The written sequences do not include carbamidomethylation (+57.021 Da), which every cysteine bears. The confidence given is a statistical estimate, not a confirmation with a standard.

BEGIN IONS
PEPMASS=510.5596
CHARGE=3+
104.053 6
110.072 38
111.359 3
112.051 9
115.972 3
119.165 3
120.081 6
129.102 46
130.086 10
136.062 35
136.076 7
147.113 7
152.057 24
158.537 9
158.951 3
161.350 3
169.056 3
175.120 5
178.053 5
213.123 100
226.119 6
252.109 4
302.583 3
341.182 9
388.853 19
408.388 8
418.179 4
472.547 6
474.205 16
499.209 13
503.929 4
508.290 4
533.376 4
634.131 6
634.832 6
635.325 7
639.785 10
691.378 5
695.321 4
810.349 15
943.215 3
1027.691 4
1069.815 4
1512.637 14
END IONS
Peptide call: NHMSLHDLCSGMK - 90%
Formula: C61H100N20O20S3
Monoisotopic mass: 1528.6585 Da
Matched intensity: 33%
Bond coverage: 6 of 12
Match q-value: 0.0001
Neutral mass: 1528.657 Da
Order not fixed by the main ion series: M3-L5, L8-M12
What each peak is:
147.113 → y(1) +K
695.321 → y(6)
810.349 → y(7) +D
474.205 → y(8)^2+ +H
639.785 → y(11)^2+ +MSL
472.547 → y(12)^3+ +H
252.109 → b(2) +NH
418.179 → b(7)^2+
129.102 → y(1)-H2O
130.086 → y(1)-NH3
104.053 → M immonium
110.072 → H immonium

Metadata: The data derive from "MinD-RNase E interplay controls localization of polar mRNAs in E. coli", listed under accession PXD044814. Species: Escherichia coli. Recorded for this sample: strain: chi1488 (minicell-producing); material: minicells (cell poles); extract: anti-GFP pull-down of MS2-GFP-bound RNA, on-bead tryptic digest. Digestion protease: trypsin. For these measurements the instrument was Q Exactive Plus. Fragment peaks have been charge-reduced to 1+ wherever their charge could be determined.